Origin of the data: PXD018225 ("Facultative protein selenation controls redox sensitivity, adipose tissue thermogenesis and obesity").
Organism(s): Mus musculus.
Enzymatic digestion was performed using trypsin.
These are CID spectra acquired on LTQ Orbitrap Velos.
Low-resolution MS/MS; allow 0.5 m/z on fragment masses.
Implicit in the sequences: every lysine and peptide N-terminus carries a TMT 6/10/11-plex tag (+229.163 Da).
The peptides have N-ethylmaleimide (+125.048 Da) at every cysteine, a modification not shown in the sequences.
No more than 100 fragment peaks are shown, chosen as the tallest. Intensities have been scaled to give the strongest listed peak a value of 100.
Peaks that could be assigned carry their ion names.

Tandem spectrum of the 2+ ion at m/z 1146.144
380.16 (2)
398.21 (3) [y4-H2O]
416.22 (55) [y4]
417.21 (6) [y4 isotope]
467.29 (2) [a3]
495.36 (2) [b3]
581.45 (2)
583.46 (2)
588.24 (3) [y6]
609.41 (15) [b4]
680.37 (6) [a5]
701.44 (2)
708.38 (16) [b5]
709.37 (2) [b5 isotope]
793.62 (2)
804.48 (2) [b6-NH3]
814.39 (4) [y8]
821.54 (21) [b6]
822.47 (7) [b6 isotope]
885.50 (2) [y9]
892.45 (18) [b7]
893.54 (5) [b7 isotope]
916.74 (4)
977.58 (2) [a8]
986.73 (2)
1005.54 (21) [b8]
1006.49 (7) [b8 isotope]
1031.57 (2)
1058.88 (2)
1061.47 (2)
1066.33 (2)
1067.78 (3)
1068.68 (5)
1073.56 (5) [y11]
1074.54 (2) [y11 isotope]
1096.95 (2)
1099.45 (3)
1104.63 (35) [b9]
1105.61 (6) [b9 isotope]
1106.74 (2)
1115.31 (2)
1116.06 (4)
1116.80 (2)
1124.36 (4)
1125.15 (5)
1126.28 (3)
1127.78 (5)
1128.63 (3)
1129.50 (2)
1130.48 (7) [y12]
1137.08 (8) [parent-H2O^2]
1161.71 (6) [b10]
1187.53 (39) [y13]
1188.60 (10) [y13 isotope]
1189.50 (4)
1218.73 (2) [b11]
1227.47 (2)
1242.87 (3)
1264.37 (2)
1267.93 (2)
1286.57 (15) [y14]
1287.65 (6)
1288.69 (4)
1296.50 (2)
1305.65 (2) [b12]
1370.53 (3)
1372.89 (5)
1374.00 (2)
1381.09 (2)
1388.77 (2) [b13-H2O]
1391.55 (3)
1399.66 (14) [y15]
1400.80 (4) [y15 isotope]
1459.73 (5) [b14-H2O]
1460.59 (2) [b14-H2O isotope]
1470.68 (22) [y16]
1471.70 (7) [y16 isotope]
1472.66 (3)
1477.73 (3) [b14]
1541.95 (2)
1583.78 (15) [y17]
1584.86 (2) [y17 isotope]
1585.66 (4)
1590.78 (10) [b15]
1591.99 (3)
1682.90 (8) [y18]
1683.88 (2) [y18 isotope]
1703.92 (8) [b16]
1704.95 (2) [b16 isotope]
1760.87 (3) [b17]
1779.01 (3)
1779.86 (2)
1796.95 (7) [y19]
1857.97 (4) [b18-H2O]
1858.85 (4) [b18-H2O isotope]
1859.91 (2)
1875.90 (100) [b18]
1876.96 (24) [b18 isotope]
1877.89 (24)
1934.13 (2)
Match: AGHNVIALVGGSTALLGDPSGR, secure
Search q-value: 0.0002
Protein match: Tyrosine--tRNA ligase, mitochondrial (Yars2, Q8BYL4)
Taxon: Mus musculus
Precursor neutral mass: 2290.273 Da
Residues the ladder does not order: A1-H3, P19-R22